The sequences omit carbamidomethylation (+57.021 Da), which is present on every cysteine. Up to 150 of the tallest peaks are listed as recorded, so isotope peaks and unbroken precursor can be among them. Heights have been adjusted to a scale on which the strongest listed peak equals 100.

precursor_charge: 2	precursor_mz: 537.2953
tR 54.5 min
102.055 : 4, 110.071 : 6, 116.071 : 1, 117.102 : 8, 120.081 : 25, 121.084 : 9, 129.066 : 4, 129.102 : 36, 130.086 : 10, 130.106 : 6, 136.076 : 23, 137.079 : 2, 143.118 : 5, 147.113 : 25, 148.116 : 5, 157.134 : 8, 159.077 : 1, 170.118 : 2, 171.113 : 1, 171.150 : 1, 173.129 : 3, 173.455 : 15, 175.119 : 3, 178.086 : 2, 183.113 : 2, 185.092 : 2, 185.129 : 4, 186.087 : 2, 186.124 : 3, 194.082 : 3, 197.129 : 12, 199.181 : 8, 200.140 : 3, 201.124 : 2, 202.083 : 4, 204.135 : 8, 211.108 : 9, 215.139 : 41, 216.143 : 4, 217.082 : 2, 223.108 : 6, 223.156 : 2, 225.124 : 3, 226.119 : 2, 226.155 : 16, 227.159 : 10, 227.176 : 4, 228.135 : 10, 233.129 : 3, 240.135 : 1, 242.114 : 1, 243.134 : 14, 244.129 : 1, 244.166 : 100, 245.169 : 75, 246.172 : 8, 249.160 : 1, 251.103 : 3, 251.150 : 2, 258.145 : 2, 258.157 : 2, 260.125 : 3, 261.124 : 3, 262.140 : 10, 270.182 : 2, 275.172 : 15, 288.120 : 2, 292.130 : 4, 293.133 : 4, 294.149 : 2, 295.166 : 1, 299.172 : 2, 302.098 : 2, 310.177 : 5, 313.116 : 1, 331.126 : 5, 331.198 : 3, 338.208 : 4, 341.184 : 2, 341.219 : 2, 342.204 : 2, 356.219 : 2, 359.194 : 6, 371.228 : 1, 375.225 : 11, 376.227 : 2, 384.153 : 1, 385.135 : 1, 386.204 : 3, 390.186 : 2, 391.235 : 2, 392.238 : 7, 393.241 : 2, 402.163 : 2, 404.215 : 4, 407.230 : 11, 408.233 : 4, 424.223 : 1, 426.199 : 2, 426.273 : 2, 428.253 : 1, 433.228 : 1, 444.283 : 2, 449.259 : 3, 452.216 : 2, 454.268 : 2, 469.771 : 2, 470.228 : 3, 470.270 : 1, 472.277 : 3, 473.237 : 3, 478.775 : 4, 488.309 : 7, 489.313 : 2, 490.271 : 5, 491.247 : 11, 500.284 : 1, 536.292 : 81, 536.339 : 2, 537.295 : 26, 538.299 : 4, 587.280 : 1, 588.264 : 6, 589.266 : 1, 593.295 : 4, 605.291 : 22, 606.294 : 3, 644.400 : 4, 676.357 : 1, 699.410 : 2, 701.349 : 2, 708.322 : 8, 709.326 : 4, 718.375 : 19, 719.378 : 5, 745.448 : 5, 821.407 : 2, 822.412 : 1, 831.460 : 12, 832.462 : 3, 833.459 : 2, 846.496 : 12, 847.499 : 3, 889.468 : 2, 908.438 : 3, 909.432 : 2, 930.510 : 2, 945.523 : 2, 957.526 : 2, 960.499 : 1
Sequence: EILLNSEAGK - near certain
PTMs: none | Elemental formula: C46H80N12O17 | Theoretical neutral mass: 1072.5764 Da | Precursor error: -0.4 ppm | Matched intensity: 32% | Bonds covered: 8 of 9 | Source protein: Uncharacterized protein (HMPREF0397_0705, D5RBX0) | Protein positions: 213-222 | Order not fixed by the main ion series: E1-I2
Fragment ions: a2 at 215.139, y1-H2O at 129.102, precursor^2 at 537.295, y1 at 147.113, y6 at 605.291, y7 at 718.375, y3 at 275.172, b2 at 243.134, y8 at 831.460, y8-H2O^2 at 407.230, y5 at 491.247, y1-NH3 at 130.086, y2 at 204.135, y6-NH3 at 588.264, y1-H2O M+1 at 130.106, y7 M+1 at 719.378, y1 M+1 at 148.116, int(NSE) at 331.126, b3-H2O at 338.208, y4 at 404.215, a2 M+1 at 216.143, a1 at 102.055, y2-H2O at 186.124, b2-H2O at 225.124, y8 M+1 at 832.462, y6 M+1 at 606.294, y5-H2O at 473.237, y4-H2O at 386.204, y3-NH3 at 258.145, int(SEA) at 288.120, b3 at 356.219, int(NSEA) at 402.163, y8 M+2 at 833.459, y7-NH3 at 701.349, int(LLN) at 341.219, int(NSE-H2O) at 313.116, y6-H2O at 587.280, y6-NH3 M+1 at 589.266, int(LLNS) at 428.253

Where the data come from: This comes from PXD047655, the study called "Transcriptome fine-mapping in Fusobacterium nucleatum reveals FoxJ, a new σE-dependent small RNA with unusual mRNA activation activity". The sample comes from Fusobacterium nucleatum subsp. nucleatum ATCC 23726. Sample details: strain: ATCC 23726; material: cells; genome: NZ_CP028109.1. Protein digestion was performed with trypsin. Fragment spectra were generated by HCD and measured on Orbitrap Fusion.